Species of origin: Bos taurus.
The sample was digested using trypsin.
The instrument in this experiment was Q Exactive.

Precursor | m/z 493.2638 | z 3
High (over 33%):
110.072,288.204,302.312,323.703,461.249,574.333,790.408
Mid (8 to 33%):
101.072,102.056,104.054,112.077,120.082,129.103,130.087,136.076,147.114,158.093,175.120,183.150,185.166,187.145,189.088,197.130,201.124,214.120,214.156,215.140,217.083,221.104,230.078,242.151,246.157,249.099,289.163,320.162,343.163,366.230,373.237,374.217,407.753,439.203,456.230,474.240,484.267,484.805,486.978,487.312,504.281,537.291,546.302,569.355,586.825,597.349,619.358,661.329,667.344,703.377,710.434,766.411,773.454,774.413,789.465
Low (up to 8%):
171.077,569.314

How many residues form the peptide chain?
Residues: 13.

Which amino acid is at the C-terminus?
Arginine, symbol R.

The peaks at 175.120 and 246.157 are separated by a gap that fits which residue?
The gap is 71.037, which matches alanine (A), residue mass 71.037.

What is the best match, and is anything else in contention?
- QLMTLTSELSQAR (confidence 0.99)

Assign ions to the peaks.
101.07 -> a1 | 102.06 -> immonium E | 104.05 -> immonium M | 158.09 -> y1-17 | 175.12 -> y1 | 214.16 -> a2 | 242.15 -> b2 | 246.16 -> y2 | 374.22 -> y3 | 456.23 -> b4-18 | 461.25 -> y4 | 474.24 -> b4 | 569.31 -> b5-18 | 574.33 -> y5 | 703.38 -> y6 | 790.41 -> y7

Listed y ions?
y1, y2, y3, y4, y5, y6 and y7.

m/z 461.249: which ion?
Assignment for m/z 461.249: y4, i.e. the last 4 residues (SQAR), charge 1+.

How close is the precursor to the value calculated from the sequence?
By calculation the m/z is 493.2608, which means an error of +6.0 ppm.

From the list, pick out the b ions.
b2 and b4.